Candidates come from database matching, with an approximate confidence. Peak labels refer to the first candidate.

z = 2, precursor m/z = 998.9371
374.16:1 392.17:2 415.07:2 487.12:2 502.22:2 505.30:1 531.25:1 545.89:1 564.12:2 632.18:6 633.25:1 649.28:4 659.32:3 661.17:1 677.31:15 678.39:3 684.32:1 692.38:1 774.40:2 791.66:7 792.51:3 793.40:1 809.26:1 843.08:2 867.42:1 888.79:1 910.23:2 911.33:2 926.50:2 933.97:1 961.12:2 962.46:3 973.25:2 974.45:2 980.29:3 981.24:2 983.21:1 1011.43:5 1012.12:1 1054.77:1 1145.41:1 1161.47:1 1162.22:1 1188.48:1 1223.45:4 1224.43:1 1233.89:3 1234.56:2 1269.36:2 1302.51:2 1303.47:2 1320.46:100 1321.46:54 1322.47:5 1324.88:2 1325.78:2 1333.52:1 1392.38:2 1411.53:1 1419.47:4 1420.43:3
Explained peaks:
649.28 → a(6)
659.32 → b(6)-H2O
677.31 → b(6)
678.39 → b(6) iso1
1011.43 → y(9)
1223.45 → y(11)
1224.43 → y(11) iso1
1302.51 → y(12)-H2O
1320.46 → y(12)
1321.46 → y(12) iso1
1419.47 → y(13)
1420.43 → y(13) iso1
Leading candidate: LGDEYVPPDTPEGDSDYK 0.75; or LGDEYVPPDSPEEGSDYK 0.10
Different peptides fit this precursor.

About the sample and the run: Material from Ceratopteris richardii was analysed. Experimental condition: run type: fraction series; material: frond extract; extract: native extract, size exclusion chromatography. The peptides result from digestion with trypsin. Acquired on Orbitrap Fusion. The fragment scans are low resolution (about ±0.5 m/z).